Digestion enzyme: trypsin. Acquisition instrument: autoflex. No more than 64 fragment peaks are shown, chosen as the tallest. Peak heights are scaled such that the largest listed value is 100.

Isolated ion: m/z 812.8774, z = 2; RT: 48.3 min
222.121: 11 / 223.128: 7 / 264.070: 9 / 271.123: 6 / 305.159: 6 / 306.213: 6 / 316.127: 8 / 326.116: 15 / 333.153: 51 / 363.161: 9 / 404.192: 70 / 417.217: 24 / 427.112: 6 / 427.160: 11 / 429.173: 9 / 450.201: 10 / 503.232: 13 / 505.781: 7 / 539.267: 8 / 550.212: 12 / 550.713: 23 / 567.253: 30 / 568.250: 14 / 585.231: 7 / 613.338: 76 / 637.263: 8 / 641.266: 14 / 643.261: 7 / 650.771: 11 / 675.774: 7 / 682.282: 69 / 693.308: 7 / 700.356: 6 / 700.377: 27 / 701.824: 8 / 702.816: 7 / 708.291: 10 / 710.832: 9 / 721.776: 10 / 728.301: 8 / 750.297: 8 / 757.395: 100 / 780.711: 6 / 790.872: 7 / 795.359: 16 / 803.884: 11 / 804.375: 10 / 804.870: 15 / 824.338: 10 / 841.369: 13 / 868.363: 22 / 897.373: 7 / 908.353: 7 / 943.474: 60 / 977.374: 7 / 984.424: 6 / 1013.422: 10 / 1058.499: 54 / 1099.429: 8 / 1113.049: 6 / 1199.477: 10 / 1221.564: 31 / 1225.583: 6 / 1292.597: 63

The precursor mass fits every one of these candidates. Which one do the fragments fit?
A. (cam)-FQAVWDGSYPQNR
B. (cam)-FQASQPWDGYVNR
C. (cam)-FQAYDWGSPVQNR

Answer C: (cam)-FQAYDWGSPVQNR. Matched ions (b and y): 7 for A, 5 for B and 14 for C.

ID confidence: very likely
Ion assignments: 305.159 a(2) | 316.127 b(2)-NH3 | 333.153 b(2) | 404.192 b(3) | 417.217 y(3) | 567.253 b(4) | 613.338 y(5) | 682.282 b(5) | 700.377 y(6) | 701.824 y(12)-H2O++ | 710.832 y(12)++ | 757.395 y(7) | 868.363 b(6) | 908.353 b(7)-NH3 | 943.474 y(8) | 1058.499 y(9) | 1221.564 y(10) | 1292.597 y(11)